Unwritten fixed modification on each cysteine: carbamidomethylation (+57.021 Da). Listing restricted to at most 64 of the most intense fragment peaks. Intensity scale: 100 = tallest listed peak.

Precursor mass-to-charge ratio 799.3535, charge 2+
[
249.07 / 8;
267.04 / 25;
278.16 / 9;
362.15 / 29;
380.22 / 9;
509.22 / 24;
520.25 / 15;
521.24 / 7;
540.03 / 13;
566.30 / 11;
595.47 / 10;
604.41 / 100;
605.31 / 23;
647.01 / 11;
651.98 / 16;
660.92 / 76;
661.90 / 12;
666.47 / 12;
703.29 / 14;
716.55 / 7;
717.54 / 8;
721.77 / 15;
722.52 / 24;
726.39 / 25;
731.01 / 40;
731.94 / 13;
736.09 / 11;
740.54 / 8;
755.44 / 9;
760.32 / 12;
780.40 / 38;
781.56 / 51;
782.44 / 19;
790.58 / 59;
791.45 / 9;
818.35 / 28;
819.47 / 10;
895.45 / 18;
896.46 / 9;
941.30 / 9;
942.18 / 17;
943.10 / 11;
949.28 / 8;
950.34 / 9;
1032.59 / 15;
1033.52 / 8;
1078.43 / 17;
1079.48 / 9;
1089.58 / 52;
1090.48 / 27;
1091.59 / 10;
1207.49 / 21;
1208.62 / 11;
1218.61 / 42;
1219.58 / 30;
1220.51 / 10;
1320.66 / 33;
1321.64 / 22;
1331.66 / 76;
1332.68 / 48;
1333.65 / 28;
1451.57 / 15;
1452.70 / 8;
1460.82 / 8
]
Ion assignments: 278.16 = y2; 520.25 = y4; 780.40 = y6; 895.45 = y7; 1032.59 = y8; 1089.58 = y9; 1218.61 = y10; 1331.66 = y11; 666.47 = y11 2+; 1460.82 = y12; 731.01 = y12 2+; 267.04 = b2; 380.22 = b3; 509.22 = b4; 566.30 = b5; 703.29 = b6; 818.35 = b7; 949.28 = b8; 1078.43 = b9; 1207.49 = b10; 604.41 = b10 2+; 1320.66 = b11; 660.92 = b11 2+; 1451.57 = b12; 726.39 = b12 2+; 249.07 = b2-H2O; 362.15 = b3-H2O; 717.54 = b12-H2O 2+; 790.58 = prec-H2O 2+; 819.47 = b7 iso1; 896.46 = y7 iso1; 1033.52 = y8 iso1; 1079.48 = b9 iso1; 1090.48 = y9 iso1; 1208.62 = b10 iso1; 1219.58 = y10 iso1; 1321.64 = b11 iso1; 1332.68 = y11 iso1; 1452.70 = b12 iso1
Best candidate: HEIEGHDMEEIMK [99%]
Mods: none | Chemical formula: C66H104N18O24S2 | Precursor error: +0.8 ppm | Intensity explained: 74% | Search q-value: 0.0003 | Source protein: Bacilliredoxin BrxA (brxA, P54170) | Neutral mass: 1596.692 Da

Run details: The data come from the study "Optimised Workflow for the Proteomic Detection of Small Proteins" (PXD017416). The origin of the sample is Bacillus subtilis subsp. subtilis str. 168. The sample: strain: 168 trp+; material: cells (intracellular proteins); extract: Arg-C digest; method: LTQ Orbitrap Elite, CID. The experiment used CID for fragmentation. Fragment masses are of low resolution, good to about 0.5 m/z.